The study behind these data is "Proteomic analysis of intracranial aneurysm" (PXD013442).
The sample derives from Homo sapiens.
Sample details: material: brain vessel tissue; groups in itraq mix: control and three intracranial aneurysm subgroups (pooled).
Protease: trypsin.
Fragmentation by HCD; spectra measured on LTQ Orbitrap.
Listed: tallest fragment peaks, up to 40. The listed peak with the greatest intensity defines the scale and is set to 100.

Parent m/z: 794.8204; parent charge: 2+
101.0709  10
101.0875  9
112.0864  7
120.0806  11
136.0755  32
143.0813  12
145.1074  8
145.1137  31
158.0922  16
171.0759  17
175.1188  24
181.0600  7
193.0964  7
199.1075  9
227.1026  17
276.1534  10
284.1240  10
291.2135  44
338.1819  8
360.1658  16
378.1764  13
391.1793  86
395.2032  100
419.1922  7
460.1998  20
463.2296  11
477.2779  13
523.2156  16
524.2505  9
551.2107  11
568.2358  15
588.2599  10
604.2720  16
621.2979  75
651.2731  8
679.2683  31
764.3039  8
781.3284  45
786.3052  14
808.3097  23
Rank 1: (+144.10)-MDC(+57.02)QEC(+57.02)PEGYR (prob. 99%)
Elemental formula: C60[13C]3H97N18[15N]O23S3
Calculated mass: 1587.6238 Da
Bonds covered: 10 of 10
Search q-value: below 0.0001
Source protein: Filamin-A (FLNA, P21333)
Residues whose order the peaks leave open: none
Peak assignments:
- y3, 395.2032
- b2, 391.1793
- y5, 621.2979
- y6, 781.3284
- imm. Y, 136.0755
- b4, 679.2683
- y1, 175.1188
- b5, 808.3097
- internal PE, 227.1026
- a3, 523.2156
- y5-NH3, 604.2720
- y1-NH3, 158.0922
- prec-NH3 2+, 786.3052
- y3-NH3, 378.1764
- b3, 551.2107
- imm. Q, 101.0709
- b1, 276.1534
- internal PEG, 284.1240
- internal PE-CO, 199.1075
- y4, 524.2505
- a4, 651.2731
- y2, 338.1819
- y6-NH3, 764.3039
- imm. R-NH3, 112.0864